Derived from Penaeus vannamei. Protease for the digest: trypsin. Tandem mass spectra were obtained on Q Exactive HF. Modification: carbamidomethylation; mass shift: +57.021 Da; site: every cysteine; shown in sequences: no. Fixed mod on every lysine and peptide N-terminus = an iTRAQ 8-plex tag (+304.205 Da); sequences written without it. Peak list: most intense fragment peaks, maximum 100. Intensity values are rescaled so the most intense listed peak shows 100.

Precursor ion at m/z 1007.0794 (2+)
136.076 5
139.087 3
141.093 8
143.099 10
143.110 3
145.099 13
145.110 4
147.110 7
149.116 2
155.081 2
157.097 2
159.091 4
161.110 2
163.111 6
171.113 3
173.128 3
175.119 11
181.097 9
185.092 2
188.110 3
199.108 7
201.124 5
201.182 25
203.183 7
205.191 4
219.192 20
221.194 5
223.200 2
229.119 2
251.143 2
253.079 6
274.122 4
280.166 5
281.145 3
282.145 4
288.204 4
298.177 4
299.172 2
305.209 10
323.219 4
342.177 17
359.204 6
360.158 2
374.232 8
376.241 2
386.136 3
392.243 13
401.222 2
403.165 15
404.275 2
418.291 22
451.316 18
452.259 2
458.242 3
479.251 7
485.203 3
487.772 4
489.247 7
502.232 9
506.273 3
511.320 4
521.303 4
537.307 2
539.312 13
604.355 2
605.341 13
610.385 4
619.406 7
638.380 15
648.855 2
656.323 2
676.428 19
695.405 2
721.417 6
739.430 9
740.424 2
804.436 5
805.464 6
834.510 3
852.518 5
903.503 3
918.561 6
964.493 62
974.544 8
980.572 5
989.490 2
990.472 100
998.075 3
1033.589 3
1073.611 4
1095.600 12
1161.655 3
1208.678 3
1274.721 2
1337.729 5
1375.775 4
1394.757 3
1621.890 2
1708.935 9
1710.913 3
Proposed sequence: SFVTLQDLEGPAK
Confidence in the match: 99%
Formula: C77[13C]14H149N21[15N]2O27 | Mass error: +1.9 ppm | Intensity explained: 24% | Bonds covered: 11 of 12 | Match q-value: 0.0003 | Observed mass: 2012.144 Da | Residues whose order the peaks leave open: P11-A12
Peak assignments: b1 at 392.24, y1 at 451.32, a2 at 511.32, b2-H2O at 521.30, b2 at 539.31, a3 at 610.39, y3 at 619.41, b3 at 638.38, y4 at 676.43, b4-H2O at 721.42, b4 at 739.43, y5 at 805.46, b5-H2O at 834.51, b5 at 852.52, y6 at 918.56, b6 at 980.57, p-H2O^2+ at 998.08, y7 at 1033.59, b7 at 1095.60, y8 at 1161.66, b8 at 1208.68, y9 at 1274.72, b9 at 1337.73, y10 at 1375.78, b10 at 1394.76, y12 at 1621.89